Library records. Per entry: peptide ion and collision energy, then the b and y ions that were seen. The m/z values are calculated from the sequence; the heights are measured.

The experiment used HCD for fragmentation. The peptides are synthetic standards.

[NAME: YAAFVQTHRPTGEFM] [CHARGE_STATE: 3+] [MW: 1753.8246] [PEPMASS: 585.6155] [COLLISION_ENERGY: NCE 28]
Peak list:
150.058 ... 22 [y1]
235.108 ... 36 [b2]
297.127 ... 10 [y2]
306.145 ... 9 [b3]
453.213 ... 2 [b4]
552.282 ... 1 [b5]
602.282 ... 3 [y10^2]
636.828 ... 2 [b11^2]
651.817 ... 13 [y11^2]
681.291 ... 6 [y6]
725.351 ... 22 [y12^2]
729.860 ... 47 [b13^2]
760.869 ... 100 [y13^2]
781.388 ... 1 [b7]
796.388 ... 46 [y14^2]
803.394 ... 26 [b14^2]
837.392 ... 5 [y7]
974.451 ... 4 [y8]
1074.548 ... 1 [b9]
1075.499 ... 6 [y9]
1203.557 ... 3 [y10]
//

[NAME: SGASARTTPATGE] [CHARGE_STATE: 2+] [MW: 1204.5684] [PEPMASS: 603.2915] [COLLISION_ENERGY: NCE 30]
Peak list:
145.061 ... 10 [b2]
148.060 ... 51 [y1]
205.082 ... 91 [y2]
216.098 ... 13 [b3]
306.130 ... 57 [y3]
415.212 ... 8 [b9^2]
450.730 ... 17 [b10^2]
474.219 ... 64 [y5]
501.254 ... 23 [b11^2]
529.765 ... 10 [b12^2]
530.268 ... 7 [b6]
732.363 ... 93 [b8]
900.453 ... 100 [b10]
903.453 ... 12 [y9]
990.485 ... 11 [y10]
1001.501 ... 60 [b11]
1058.522 ... 18 [b12]
//

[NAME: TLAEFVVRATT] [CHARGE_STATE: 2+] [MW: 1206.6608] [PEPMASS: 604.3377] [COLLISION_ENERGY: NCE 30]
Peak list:
120.066 ... 6 [y1]
215.139 ... 70 [b2]
221.113 ... 4 [y2]
286.176 ... 26 [b3]
415.219 ... 11 [b4]
448.251 ... 15 [y4]
458.766 ... 2 [b8^2]
494.285 ... 2 [b9^2]
547.320 ... 33 [y5]
562.287 ... 3 [b5]
646.388 ... 37 [y6]
661.356 ... 2 [b6]
793.457 ... 57 [y7]
916.525 ... 4 [b8]
922.499 ... 39 [y8]
987.562 ... 3 [b9]
993.536 ... 100 [y9]
1088.610 ... 2 [b10]
1106.620 ... 2 [y10]
//

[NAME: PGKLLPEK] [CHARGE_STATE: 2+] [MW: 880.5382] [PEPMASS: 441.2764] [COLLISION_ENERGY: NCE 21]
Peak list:
147.113 ... 53 [y1]
155.081 ... 15 [b2]
276.155 ... 8 [y2]
283.176 ... 41 [b3]
364.239 ... 32 [y6^2]
368.224 ... 12 [b7^2]
373.208 ... 100 [y3]
392.750 ... 27 [y7^2]
396.261 ... 29 [b4]
486.292 ... 40 [y4]
509.345 ... 79 [b5]
599.376 ... 50 [y5]
606.397 ... 7 [b6]
727.471 ... 23 [y6]
735.440 ... 58 [b7]
784.493 ... 58 [y7]
//

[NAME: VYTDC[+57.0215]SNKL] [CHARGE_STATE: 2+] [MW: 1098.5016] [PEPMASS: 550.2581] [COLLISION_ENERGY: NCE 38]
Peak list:
132.102 ... 10 [y1]
260.197 ... 53 [y2]
263.139 ... 60 [b2]
364.187 ... 2 [b3]
374.240 ... 32 [y3]
461.272 ... 33 [y4]
621.302 ... 62 [y5]
736.329 ... 43 [y6]
837.377 ... 100 [y7]
1000.440 ... 30 [y8]
//

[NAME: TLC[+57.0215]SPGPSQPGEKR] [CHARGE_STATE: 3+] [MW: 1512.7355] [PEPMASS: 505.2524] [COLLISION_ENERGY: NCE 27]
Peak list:
175.119 ... 3 [y1]
215.139 ... 19 [b2]
293.669 ... 5 [y5^2]
303.214 ... 4 [y2]
375.170 ... 6 [b3]
449.741 ... 7 [y8^2]
462.202 ... 2 [b4]
478.251 ... 10 [y9^2]
526.778 ... 100 [y10^2]
570.294 ... 43 [y11^2]
586.331 ... 21 [y5]
616.276 ... 2 [b6]
650.309 ... 75 [y12^2]
706.851 ... 2 [y13^2]
714.389 ... 1 [y6]
801.421 ... 1 [y7]
898.474 ... 4 [y8]
955.496 ... 3 [y9]
1052.548 ... 6 [y10]
//